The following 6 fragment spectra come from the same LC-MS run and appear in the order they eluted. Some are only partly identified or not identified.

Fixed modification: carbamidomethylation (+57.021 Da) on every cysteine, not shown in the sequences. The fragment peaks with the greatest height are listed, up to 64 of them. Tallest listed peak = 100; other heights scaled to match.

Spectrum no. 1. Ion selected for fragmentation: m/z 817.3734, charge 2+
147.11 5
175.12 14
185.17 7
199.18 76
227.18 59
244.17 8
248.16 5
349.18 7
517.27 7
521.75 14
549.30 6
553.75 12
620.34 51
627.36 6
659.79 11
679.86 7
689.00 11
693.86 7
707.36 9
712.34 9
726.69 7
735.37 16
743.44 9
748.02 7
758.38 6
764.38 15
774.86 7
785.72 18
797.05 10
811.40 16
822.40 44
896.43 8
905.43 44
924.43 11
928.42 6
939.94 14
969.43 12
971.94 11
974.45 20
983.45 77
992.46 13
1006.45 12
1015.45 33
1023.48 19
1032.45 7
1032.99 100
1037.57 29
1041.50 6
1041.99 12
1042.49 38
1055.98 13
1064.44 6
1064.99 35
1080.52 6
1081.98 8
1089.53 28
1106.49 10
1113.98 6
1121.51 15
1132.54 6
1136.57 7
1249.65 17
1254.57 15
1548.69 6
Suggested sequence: S[Phospho]LSGSTNTVSSEGVTK
Confidence: 0.65
Lower-ranked matches: SLSGSTNT[Phospho]VSSEGVTK (confidence 0.10); SLSGS[Phospho]TNTVSSEGVTK (confidence 0.10); something else (confidence 0.15)
The doubt is over which residue is modified.
Peak labels, assuming the first:
- y1+, 147.11
- y2+, 248.16
- y6+, 620.34
- y7+, 707.36

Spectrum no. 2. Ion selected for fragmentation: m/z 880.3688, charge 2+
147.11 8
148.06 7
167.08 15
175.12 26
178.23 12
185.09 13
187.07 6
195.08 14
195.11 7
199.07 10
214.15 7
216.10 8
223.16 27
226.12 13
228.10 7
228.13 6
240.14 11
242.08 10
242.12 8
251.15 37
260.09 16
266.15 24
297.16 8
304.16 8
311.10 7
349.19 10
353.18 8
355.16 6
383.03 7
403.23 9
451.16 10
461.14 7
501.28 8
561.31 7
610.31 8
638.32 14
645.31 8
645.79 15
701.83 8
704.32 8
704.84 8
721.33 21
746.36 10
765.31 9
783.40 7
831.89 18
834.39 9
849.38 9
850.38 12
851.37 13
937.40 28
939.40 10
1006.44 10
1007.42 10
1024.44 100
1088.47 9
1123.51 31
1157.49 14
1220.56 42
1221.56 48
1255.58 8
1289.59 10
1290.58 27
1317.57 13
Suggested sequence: DGSIS[Phospho]PVSSECSAVER
Confidence: 0.98
Lower-ranked matches: none
Mods: phosphorylation on S5
Chemical formula: C66H111N20O32PS
Monoisotopic mass: 1758.7132 Da
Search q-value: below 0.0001
Peak labels:
- y1+, 175.12
- b3-H2O+, 242.08
- b3+, 260.09
- y2+, 304.16
- b4-H2O+, 355.16
- y3+, 403.23
- int(S[Phospho]PVS), 451.16
- y5+, 561.31
- b7-H3PO4+, 638.32
- y13-H3PO4++, 701.83
- y6+, 721.33
- y7+, 850.38
- y8+, 937.40
- y9-H2O+, 1006.44
- y9-NH3+, 1007.42
- y9+, 1024.44
- y10+, 1123.51
- y11+, 1220.56
- y11+ iso1, 1221.56
- y12-H3PO4+, 1289.59

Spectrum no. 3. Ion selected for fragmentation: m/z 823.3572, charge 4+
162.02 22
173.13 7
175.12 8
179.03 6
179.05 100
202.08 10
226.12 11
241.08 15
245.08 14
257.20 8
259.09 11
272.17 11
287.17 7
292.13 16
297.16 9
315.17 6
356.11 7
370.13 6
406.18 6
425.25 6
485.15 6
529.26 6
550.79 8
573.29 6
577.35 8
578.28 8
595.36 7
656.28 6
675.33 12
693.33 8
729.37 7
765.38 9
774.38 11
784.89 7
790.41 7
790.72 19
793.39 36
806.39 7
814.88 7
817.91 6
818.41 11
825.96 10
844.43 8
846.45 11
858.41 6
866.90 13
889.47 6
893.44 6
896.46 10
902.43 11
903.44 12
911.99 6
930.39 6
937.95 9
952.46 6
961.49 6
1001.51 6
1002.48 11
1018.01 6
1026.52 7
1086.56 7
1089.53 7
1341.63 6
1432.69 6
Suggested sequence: KKS[Phospho]PATPQAKPDGAAGM[Oxidation]AAEEEEDEYSGGLC
Confidence: 0.80
Lower-ranked matches: KKSPAT[Phospho]PQAKPDGAAGM[Oxidation]AAEEEEDEYSGGLC (confidence 0.10)
The doubt is over which residue is modified.
Peak labels, assuming the first:
- y1+, 179.05
- int(SGG), 202.08
- int(PQ), 226.12
- int(EE-H2O), 241.08
- int(ED), 245.08
- b2+, 257.20
- int(EE), 259.09
- y2+, 292.13
- int(PQA), 297.16
- int(SGGL), 315.17
- y4+, 406.18
- int(PQAK), 425.25
- b16+++, 529.26
- b17+++, 578.28
- b6-H3PO4+, 595.36
- y6+, 656.28
- b6-H2O+, 675.33
- b6+, 693.33
- b14++, 729.37
- b16-NH3++, 784.89
- b16++, 793.39
- b17-H3PO4++, 817.91
- b17-H3PO4++ iso1, 818.41
- b17++, 866.90
- b18-H2O++, 893.44
- b18++, 902.43
- b19++, 937.95
- b20++, 1002.48
- b21-H3PO4++, 1018.01

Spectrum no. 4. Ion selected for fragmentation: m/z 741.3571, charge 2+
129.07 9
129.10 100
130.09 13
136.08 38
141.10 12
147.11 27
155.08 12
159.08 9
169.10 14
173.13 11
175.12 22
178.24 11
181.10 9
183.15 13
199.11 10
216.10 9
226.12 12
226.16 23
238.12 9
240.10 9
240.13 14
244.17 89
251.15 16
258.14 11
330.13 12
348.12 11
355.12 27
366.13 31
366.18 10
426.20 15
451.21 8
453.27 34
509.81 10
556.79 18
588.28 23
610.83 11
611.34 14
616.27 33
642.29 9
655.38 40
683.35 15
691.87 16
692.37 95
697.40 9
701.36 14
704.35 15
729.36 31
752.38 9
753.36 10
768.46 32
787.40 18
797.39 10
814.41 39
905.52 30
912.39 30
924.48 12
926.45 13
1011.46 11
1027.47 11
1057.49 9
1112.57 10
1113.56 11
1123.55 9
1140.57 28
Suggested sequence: YSDLHISQT[Phospho]LPK
Confidence: 0.50
Lower-ranked matches: YSDLHIS[Phospho]QTLPK (confidence 0.45)
The doubt is over which residue is modified.
Peak labels, assuming the first:
- y1-H2O+, 129.10
- y1-NH3+, 130.09
- imm Y, 136.08
- y1+, 147.11
- int(SQ), 216.10
- y2-H2O+, 226.16
- y2+, 244.17
- int(LH), 251.15
- b3-H2O+, 348.12
- b3+, 366.13
- int(DLH), 366.18
- y8-H3PO4++, 453.27
- y9-H3PO4++, 509.81
- a5+, 588.28
- y11-H3PO4++, 610.83
- y11-H3PO4++ iso1, 611.34
- b5+, 616.27
- y6-H3PO4+, 655.38
- prec-H3PO4++, 692.37
- a6+, 701.36
- b6+, 729.36
- y6+, 753.36
- y7-H3PO4+, 768.46
- y8-H3PO4+, 905.52
- b10-H3PO4+, 1140.57

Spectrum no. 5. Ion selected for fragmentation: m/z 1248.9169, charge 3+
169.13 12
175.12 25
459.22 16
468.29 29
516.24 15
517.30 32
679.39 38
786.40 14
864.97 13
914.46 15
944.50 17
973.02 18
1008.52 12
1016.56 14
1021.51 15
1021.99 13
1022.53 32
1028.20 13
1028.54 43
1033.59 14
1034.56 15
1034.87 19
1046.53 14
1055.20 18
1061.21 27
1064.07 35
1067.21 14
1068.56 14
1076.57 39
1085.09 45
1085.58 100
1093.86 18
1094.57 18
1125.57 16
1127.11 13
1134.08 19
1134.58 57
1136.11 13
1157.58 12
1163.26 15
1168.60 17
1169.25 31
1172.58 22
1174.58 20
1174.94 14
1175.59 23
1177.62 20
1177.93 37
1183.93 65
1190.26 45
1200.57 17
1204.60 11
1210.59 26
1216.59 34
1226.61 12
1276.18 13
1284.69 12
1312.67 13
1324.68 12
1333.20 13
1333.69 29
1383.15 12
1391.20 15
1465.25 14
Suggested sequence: GMYDGPVFDLTTT[Phospho]PKGGTPAGSTRGS[Phospho]PTRPNPPVR
Confidence: 0.65
Lower-ranked matches: GMYDGPVFDLT[Phospho]TTPKGGTPAGSTRGS[Phospho]PTRPNPPVR (confidence 0.10); something else (confidence 0.25)
The doubt is over which residue is modified.
Peak labels, assuming the first:
- y1+, 175.12
- int(PVFD), 459.22
- y4+, 468.29
- y9++, 517.30
- y6+, 679.39
- y17-H3PO4++, 864.97
- y9-NH3+, 1016.56
- y20++, 1021.51
- y9+, 1033.59
- y22-H3PO4++, 1085.09
- y22-H3PO4++ iso1, 1085.58
- y22-NH3++, 1125.57
- y22++, 1134.08
- y23-H3PO4++, 1175.59
- y26-H3PO4++, 1333.20

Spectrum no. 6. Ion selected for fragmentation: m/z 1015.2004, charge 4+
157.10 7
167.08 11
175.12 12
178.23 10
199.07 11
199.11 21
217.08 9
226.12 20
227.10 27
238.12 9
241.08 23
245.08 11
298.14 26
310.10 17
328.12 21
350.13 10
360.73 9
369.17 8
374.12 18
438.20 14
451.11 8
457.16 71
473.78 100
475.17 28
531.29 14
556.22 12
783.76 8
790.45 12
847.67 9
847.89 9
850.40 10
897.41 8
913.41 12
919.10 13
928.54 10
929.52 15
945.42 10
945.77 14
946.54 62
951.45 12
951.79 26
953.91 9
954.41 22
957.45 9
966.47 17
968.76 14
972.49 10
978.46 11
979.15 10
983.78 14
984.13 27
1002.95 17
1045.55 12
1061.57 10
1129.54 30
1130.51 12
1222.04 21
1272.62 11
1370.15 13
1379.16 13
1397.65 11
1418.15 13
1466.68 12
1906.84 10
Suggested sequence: [Acetyl]-SEDTVPEAAS[Phospho]PPPSQGQHYFDRFSEDDPEYLRLR
Confidence: 0.55
Lower-ranked matches: [Acetyl]-SEDTVPEAASPPPS[Phospho]QGQHYFDRFSEDDPEYLRLR (confidence 0.30); something else (confidence 0.15)
The doubt is over which residue is modified.
Peak labels, assuming the first:
- y1+, 175.12
- int(DT-H2O), 199.07
- int(PE-CO), 199.11
- int(DT), 217.08
- int(PE), 227.10
- b2-H2O+, 241.08
- int(ED), 245.08
- int(PEA), 298.14
- int(DDP), 328.12
- y5++, 360.73
- int(PEAA), 369.17
- b3+, 374.12
- b4-H2O+, 457.16
- y7++, 473.78
- b4+, 475.17
- y8++, 531.29
- b5-H2O+, 556.22
- y22+++, 919.10
- y7-H2O+, 928.54
- y7-NH3+, 929.52
- y7+, 946.54
- y23+++, 951.45
- y23+++ iso1, 951.79
- y8+, 1061.57
- y17++, 1129.54
- y23-NH3++, 1418.15
- y24-NH3++, 1466.68

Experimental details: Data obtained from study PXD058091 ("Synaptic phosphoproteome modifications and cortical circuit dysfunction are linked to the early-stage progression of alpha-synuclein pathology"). In terms of species, the sample is from Mus musculus. Conditions of this sample: strain: C57; material: sensorimotor cortex homogenate; treatment: monomeric alpha-synuclein (control); time: 3 months post-injection; extract: phosphopeptide enrichment (PolyMAC). For digestion, trypsin was used. The instrument in this experiment was Orbitrap Fusion Lumos; ions were fragmented by HCD.